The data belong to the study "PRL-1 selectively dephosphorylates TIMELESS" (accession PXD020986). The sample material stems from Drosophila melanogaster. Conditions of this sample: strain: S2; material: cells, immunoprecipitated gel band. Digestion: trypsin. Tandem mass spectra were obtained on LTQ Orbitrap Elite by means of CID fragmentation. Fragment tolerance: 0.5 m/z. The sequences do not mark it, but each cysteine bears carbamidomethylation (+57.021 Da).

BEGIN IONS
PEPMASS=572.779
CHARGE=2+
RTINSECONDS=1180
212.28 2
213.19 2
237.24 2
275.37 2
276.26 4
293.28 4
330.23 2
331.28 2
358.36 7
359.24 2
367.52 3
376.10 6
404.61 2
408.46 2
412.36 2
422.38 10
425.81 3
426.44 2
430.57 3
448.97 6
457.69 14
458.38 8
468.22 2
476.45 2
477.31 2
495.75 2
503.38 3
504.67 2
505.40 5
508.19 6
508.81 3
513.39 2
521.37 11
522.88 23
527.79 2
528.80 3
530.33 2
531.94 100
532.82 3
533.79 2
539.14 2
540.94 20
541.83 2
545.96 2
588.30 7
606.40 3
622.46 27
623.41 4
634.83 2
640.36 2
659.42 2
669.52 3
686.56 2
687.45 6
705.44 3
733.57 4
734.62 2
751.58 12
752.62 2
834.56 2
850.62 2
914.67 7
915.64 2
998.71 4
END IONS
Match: ETYETVM(+15.99)KK
Confidence: 99%
Molecular formula: C49H81N11O18S
Monoisotopic mass: 1143.5482 Da
Intensity explained: 28%
Bond coverage: 6 of 8
Protein: Period circadian protein (per, P07663)
Position in protein: 438-446
Taxon: Drosophila melanogaster
Measured neutral mass: 1143.543 Da
Stretches of unproven order: E1-T2
Assigned peaks: b2-18 = 213.19, y2 = 275.37, y3 = 422.38, y7^2 = 457.69, b4-18 = 505.40, y4 = 521.37, b5-18 = 606.40, y5 = 622.46, y5 M+1 = 623.41, b6-18 = 705.44, y6-18 = 733.57, y6 = 751.58, y6 M+1 = 752.62, y7 = 914.67, y7 M+1 = 915.64